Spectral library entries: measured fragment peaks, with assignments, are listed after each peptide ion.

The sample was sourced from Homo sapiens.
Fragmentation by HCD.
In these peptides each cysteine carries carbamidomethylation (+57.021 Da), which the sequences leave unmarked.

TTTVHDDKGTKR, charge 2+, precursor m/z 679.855
129.102; 5
130.086; 11
157.097; 8
173.128; 12 <int(TV-CO)>
175.108; 15 <a2>
175.119; 43 <y1>
185.092; 20 <b2-H2O>
201.122; 5 <int(TV)>
203.102; 14 <b2>
209.140; 4 <int(VH-CO)>
237.134; 5 <int(VH)>
240.134; 5
242.113; 7
253.093; 15 <int(HD)>
268.129; 29
276.155; 4 <a3>
286.139; 83 <b3-H2O>
303.213; 7 <y2>
304.150; 17 <b3>
321.824; 4
322.154; 5
338.181; 6 <int(TVH)>
368.119; 7 <int(HDD)>
375.222; 8
381.148; 4
385.207; 21 <b4-H2O>
404.258; 5 <y3>
461.282; 17 <y4>
469.743; 12 <y8-H2O 2+>
478.748; 97 <y8 2+>
496.211; 6 <int(HDDK)>
512.278; 8 <a5>
528.283; 23 <y9 2+>
540.276; 9 <b5>
569.799; 10 <y10-H2O 2+>
570.293; 8 <y10-NH3 2+>
572.349; 5 <y5-NH3>
575.785; 5
578.805; 44 <y10 2+>
586.250; 4
589.377; 61 <y5>
599.738; 4
615.284; 14
629.330; 13 <y11 2+>
648.834; 10
655.304; 9 <b6>
657.833; 4
658.334; 8
661.836; 8
670.848; 21 <prec-H2O 2+>
704.403; 42 <y6>
770.331; 9 <b7>
782.369; 6
801.409; 5
802.396; 5 <y7-NH3>
819.430; 80 <y7>
819.495; 6
896.442; 5
939.448; 7
956.489; 100 <y8>
956.567; 9
1055.535; 16
1156.601; 17 <y10>
1157.578; 7
Conf.: 0.99

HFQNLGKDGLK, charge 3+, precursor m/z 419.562
110.071; 100 <Imm-H>
112.087; 3
120.073; 3
120.081; 51 <Imm-F>
129.102; 81 <y1-H2O>
130.086; 52 <y1-NH3>
136.076; 18
138.066; 3
143.118; 3
147.113; 45 <y1>
149.023; 4
165.102; 8
175.119; 11
186.123; 10 <int(GK)>
197.103; 3
226.081; 3
237.123; 3
240.133; 4
241.611; 2
257.139; 27 <a2>
260.196; 3 <y2>
276.134; 9 <int(FQ)>
285.134; 52 <b2>
289.639; 9
302.158; 2
309.183; 2 <y6 2+>
317.218; 26 <y3>
362.185; 2
385.254; 10
390.178; 3 <int(FQN)>
395.181; 29 <b3-H2O>
409.732; 2
413.189; 15 <b3>
414.233; 7 <y4-H2O>
425.259; 3
432.247; 23 <y4>
443.262; 4
453.886; 4
462.238; 2
470.735; 6 <b8 2+>
471.252; 13
478.263; 2 <y9-NH3 2+>
488.696; 3
499.241; 18 <b9 2+>
510.208; 3 <b4-NH3>
511.234; 11
512.297; 6
527.234; 55 <b4>
541.790; 8
549.790; 3
550.787; 3
560.329; 8
563.786; 3
564.791; 3
574.223; 12
617.361; 46 <y6>
623.354; 4
640.322; 3 <b5>
644.852; 2
680.311; 3 <b6-NH3>
697.338; 8 <b6>
714.370; 4
730.445; 2 <y7>
844.478; 3 <y8>
Conf.: 0.99

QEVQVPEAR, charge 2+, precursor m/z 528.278
110.072; 2
112.087; 1 <Imm-R-NH3>
120.081; 2
124.888; 1
129.066; 2
129.103; 2
136.076; 5
158.093; 2 <y1-NH3>
166.595; 1
167.081; 3
175.118; 17 <y1>
183.113; 3
195.076; 9
199.107; 3 <int(PE-CO)>
200.139; 3 <int(VQ-CO)>
201.124; 3
210.403; 2
212.103; 13
213.086; 4
220.924; 2
227.102; 4 <int(PE)>
228.134; 19 <int(VQ)>
229.131; 3 <y2-NH3>
230.113; 12 <a2>
236.629; 3 <y4 2+>
240.097; 26 <b2-H2O>
241.081; 9 <b2-NH3>
246.156; 49 <y2>
258.108; 19 <b2>
284.009; 3
298.139; 3 <int(PEA)>
304.160; 9
312.155; 9
339.166; 11 <b3-H2O>
340.150; 13 <b3-NH3>
340.673; 3
357.175; 16 <b3>
416.803; 2
455.223; 9 <y4-NH3>
467.225; 8 <b4-H2O>
467.338; 2
468.211; 9 <b4-NH3>
472.187; 4
472.251; 100 <y4>
496.991; 3
519.272; 46 <prec-H2O 2+>
547.243; 2
566.290; 4 <b5-H2O>
567.280; 3 <b5-NH3>
571.319; 35 <y5>
662.268; 9
681.362; 5 <b6>
682.349; 15 <y6-NH3>
699.377; 38 <y6>
792.401; 4
798.447; 37 <y7>
800.466; 3
808.401; 3
877.925; 3
Conf.: 0.99

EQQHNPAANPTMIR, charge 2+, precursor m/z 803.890
110.072; 9 <Imm-H>
129.066; 1
129.103; 2
156.077; 2
160.339; 1
175.119; 12 <y1>
199.358; 2
207.088; 2
216.818; 2
221.104; 3
231.097; 5
240.098; 8 <b2-H2O>
249.099; 2
252.109; 13 <int(HN)>
258.108; 4 <b2>
266.123; 3 <int(QH)>
288.202; 2 <y2>
312.633; 2
362.155; 3
363.143; 3
368.156; 4 <b3-H2O>
419.244; 3 <y3>
422.183; 2
458.225; 11
461.274; 3
477.222; 8 <int(QHNP)>
490.221; 2
505.211; 4 <b4-H2O>
507.851; 2
523.227; 9 <b4>
571.310; 11
574.234; 3
574.356; 4
591.263; 3
592.251; 3
600.319; 5 <y5-NH3>
602.232; 3
609.273; 8 <a5>
611.315; 3 <y11 2+>
617.341; 18 <y5>
619.258; 25 <b5-H2O>
637.269; 24 <b5>
666.833; 3 <y12-NH3 2+>
667.333; 4 <y12-NH3 2+ iso1>
708.355; 3
731.386; 12 <y6>
744.851; 3
786.403; 3
786.867; 4
788.328; 4 <b7-NH3>
794.885; 12 <prec-H2O 2+>
795.380; 20 <prec-NH3 2+>
970.513; 100 <y9>
1067.528; 3 <y10-NH3>
1084.550; 35 <y10>
1221.616; 10 <y11>
1223.608; 4
1350.647; 3
Conf.: 0.99

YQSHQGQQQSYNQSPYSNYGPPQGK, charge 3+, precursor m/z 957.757
101.070; 8 <Imm-Q>
136.075; 41 <Imm-Y>
204.133; 12 <y2>
233.127; 21 <int(PY-CO)>
243.107; 10 <int(NQ)>
261.122; 12 <int(PY)>
292.127; 9 <b2>
301.112; 8
319.124; 10
325.191; 7
330.140; 10 <int(NQS)>
348.152; 8 <int(SPY)>
429.243; 12 <y4>
526.295; 53 <y5>
561.226; 7
577.751; 8 <b10-H2O 2+>
578.242; 7 <b10-NH3 2+>
579.242; 9
583.317; 43 <y6>
604.290; 23 <y11 2+>
633.322; 17
644.273; 12 <b5>
648.299; 7
725.306; 8 <b12 2+>
746.377; 17 <y7>
789.333; 15 <b13 2+>
794.346; 8
796.838; 9
797.337; 51
799.845; 100
815.330; 7
824.339; 11 <b14-NH3 2+>
829.350; 13 <b7>
832.847; 11 <b14 2+>
843.366; 13
860.405; 28
871.869; 12
913.370; 7
941.387; 9
947.440; 34
949.900; 18
998.424; 12
999.425; 16
1004.442; 37
1085.471; 16 <b9>
1110.513; 8 <y10>
1167.516; 11
1172.510; 9 <b10>
1207.567; 87 <y11>
1224.522; 17
1265.637; 9
1276.513; 8
1277.559; 9 <y12-NH3>
1281.548; 22
1294.599; 29 <y12>
1333.559; 19
1335.568; 13 <b11>
1336.540; 7
1338.567; 47
1449.606; 10 <b12>
1501.619; 12
1593.658; 8
1594.675; 9
1598.683; 20
Conf.: 0.99

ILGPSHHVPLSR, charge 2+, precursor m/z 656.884
110.073; 14 <Imm-H>
112.088; 1 <Imm-R-NH3>
126.487; 1
127.088; 2 <int(GP-CO)>
146.422; 1
155.084; 2 <int(GP)>
175.121; 9 <y1>
178.136; 3
183.150; 3 <int(PL-CO)>
199.183; 13 <a2>
202.121; 3
209.142; 2 <int(HV-CO)>
211.144; 1 <int(PL)>
222.469; 2
227.178; 3 <b2>
237.137; 3 <int(HV)>
256.409; 2
262.152; 3 <y2>
271.570; 2
275.128; 3 <int(HH)>
354.713; 2 <y6 2+>
356.186; 2
357.426; 2
375.238; 2 <y3>
379.176; 3 <int(GPSH)>
423.246; 4 <y7 2+>
436.451; 2
455.266; 4 <y4-NH3>
464.268; 2
472.292; 100 <y4>
492.262; 4
498.228; 3
515.289; 8 <y9 2+>
516.235; 5
543.800; 36 <y10 2+>
571.361; 38 <y5>
577.348; 3 <a6>
587.314; 4
600.339; 8 <y11 2+>
605.343; 8 <b6>
615.304; 12
683.372; 3
708.422; 70 <y6>
710.414; 5
714.406; 5
728.389; 4
742.407; 12 <b7>
813.479; 4 <a8>
841.468; 11 <b8>
845.483; 10 <y7>
869.577; 3
932.515; 11 <y8>
955.862; 3
1029.565; 5 <y9>
1086.593; 23 <y10>
Conf.: 0.99